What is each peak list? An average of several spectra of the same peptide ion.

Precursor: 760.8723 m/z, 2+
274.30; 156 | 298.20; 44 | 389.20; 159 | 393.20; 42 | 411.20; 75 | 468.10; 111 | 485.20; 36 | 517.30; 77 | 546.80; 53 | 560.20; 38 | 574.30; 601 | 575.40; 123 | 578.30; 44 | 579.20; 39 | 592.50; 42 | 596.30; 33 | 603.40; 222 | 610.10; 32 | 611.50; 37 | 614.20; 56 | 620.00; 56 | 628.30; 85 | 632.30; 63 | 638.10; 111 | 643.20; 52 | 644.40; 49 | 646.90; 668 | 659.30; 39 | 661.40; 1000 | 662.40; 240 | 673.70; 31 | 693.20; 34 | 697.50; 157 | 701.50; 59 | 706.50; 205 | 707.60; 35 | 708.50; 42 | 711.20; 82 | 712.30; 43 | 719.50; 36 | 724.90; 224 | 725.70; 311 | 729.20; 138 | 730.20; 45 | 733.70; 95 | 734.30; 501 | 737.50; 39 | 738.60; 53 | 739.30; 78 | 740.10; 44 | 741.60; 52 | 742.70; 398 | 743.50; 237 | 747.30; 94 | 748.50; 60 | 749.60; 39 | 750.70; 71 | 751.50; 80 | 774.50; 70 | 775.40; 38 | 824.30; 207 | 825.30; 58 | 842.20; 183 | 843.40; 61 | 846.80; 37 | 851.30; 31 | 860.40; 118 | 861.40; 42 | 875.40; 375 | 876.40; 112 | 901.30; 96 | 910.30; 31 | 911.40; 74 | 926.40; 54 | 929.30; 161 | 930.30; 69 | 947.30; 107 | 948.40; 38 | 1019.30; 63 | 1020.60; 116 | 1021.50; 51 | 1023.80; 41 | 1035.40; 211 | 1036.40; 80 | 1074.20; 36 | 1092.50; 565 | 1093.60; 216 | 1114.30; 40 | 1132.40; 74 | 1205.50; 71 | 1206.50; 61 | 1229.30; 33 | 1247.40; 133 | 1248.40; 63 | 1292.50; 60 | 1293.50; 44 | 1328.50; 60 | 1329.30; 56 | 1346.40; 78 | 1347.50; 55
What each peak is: [(274.30, "y2"), (298.20, "b3-H2O"), (389.20, "y3"), (411.20, "b4-H2O"), (468.10, "b5-H2O"), (517.30, "y4"), (574.30, "y5"), (575.40, "y5 13C"), (603.40, "y11²⁺"), (628.30, "b6-H2O"), (646.90, "y12²⁺"), (661.40, "y6"), (662.40, "y6 13C"), (747.30, "b7"), (860.40, "b8"), (861.40, "b8 13C"), (875.40, "y8"), (876.40, "y8 13C"), (947.30, "b9"), (948.40, "b9 13C"), (1035.40, "y9"), (1036.40, "y9 13C"), (1092.50, "y10"), (1093.60, "y10 13C"), (1205.50, "y11"), (1206.50, "y11 13C"), (1247.40, "b12"), (1248.40, "b12 13C")]
Sequence: EVSLGC(+57.02)TLSGQDVR [confident]
Chemical formula: C61H105N19O24S | Theoretical neutral mass: 1519.7301 Da | Explained intensity: 49% | Backbone bonds with an ion: 11 of 13 | Order taken from the database: E1-V2, V13-R14

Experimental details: Sample organism: Rattus norvegicus. Fragmentation by CID. Fragment m/z values are accurate only to about 0.5.